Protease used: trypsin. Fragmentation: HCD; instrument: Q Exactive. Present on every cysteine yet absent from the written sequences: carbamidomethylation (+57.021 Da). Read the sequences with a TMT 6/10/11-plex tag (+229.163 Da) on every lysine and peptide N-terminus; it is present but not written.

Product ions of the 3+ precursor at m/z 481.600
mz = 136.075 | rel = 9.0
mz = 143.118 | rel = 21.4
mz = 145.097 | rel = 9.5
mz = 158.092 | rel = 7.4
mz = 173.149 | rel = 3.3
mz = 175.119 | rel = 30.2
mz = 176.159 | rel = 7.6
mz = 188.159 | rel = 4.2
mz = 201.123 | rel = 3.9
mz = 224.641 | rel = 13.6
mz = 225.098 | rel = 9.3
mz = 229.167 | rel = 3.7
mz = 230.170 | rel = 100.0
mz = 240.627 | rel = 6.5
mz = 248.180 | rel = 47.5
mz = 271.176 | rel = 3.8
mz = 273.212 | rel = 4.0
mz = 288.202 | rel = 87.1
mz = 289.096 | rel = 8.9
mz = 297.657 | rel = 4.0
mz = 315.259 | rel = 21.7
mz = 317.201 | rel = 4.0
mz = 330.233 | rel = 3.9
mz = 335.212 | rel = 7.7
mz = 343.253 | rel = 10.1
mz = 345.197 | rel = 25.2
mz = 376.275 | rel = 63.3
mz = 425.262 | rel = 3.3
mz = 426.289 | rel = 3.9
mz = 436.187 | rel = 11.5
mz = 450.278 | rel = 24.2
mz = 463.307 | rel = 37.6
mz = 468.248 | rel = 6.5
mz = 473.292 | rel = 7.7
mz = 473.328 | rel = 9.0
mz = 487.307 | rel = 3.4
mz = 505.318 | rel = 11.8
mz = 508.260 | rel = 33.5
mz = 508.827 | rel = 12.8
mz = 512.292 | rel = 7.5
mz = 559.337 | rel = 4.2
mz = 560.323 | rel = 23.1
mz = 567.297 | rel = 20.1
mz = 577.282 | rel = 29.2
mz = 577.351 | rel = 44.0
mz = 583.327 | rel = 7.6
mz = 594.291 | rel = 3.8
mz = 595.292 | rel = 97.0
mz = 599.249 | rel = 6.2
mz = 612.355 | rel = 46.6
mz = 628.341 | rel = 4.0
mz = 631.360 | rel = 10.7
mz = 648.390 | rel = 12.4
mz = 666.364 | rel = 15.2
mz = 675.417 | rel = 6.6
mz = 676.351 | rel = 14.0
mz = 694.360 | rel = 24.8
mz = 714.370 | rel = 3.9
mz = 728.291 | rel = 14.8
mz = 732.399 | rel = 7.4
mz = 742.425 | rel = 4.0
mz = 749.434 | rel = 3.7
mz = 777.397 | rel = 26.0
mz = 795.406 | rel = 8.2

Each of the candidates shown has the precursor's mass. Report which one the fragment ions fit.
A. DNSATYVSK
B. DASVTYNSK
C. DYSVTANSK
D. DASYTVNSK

Option: C; peptide: DYSVTANSK.

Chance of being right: 99%
Explained peaks:
- 376.275: y_1
- 463.307: y_2
- 577.351: y_3
- 648.390: y_4
- 749.434: y_5
- 345.197: b_1
- 508.260: b_2
- 595.292: b_3
- 694.360: b_4
- 795.406: b_5
- 559.337: y_3-18
- 560.323: y_3-17
- 631.360: y_4-17
- 577.282: b_3-18
- 676.351: b_4-18
- 777.397: b_5-18
- 317.201: a_1
- 567.297: a_3
- 666.364: a_4
- 201.123: VT internal
- 136.075: imm. Y
- 230.170: whole tag